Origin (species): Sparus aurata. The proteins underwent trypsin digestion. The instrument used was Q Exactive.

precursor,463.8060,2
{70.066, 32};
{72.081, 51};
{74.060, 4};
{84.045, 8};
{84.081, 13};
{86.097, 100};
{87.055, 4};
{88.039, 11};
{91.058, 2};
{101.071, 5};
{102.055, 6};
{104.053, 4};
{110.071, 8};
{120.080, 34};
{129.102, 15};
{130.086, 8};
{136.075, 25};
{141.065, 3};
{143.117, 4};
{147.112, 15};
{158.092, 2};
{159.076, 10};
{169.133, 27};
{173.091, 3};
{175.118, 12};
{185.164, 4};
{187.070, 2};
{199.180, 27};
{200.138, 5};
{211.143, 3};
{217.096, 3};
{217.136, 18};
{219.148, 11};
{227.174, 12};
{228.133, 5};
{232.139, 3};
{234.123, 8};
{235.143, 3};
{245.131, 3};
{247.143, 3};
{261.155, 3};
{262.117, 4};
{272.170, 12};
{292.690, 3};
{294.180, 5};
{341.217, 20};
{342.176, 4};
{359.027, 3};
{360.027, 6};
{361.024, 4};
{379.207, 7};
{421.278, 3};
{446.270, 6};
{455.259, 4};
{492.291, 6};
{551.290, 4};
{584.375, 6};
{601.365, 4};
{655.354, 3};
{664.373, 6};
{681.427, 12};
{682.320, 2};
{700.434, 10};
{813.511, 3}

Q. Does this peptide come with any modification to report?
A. None.

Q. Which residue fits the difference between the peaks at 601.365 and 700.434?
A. Observed 99.069, residue mass 99.068, matched to valine (V).

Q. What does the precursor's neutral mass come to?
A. 925.597 Da, found by subtracting 1.00728 from the m/z and multiplying the difference by 2.

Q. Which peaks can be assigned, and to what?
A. 72.08 is imm(V), 84.05 is imm(Q-NH3), 84.08 is imm(K-NH3), 86.10 is imm(L/I), 87.06 is imm(N), 101.07 is imm(Q), 129.10 is y1-H2O, 130.09 is y1-NH3, 147.11 is y1, 199.18 is a2, 227.17 is b2, 341.22 is internal LVQ, 342.18 is internal VQN, 455.26 is internal LVQN, 601.37 is y5, 681.43 is b6, 700.43 is y6, 813.51 is y7

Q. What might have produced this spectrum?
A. LLVQNIVK
Posterior probability: 0.95

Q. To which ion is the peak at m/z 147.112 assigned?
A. m/z 147.112 represents y1, namely the last residue (K), charge 1+.

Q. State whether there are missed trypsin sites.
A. None present.

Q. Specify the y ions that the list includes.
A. y1, y5, y6 and y7.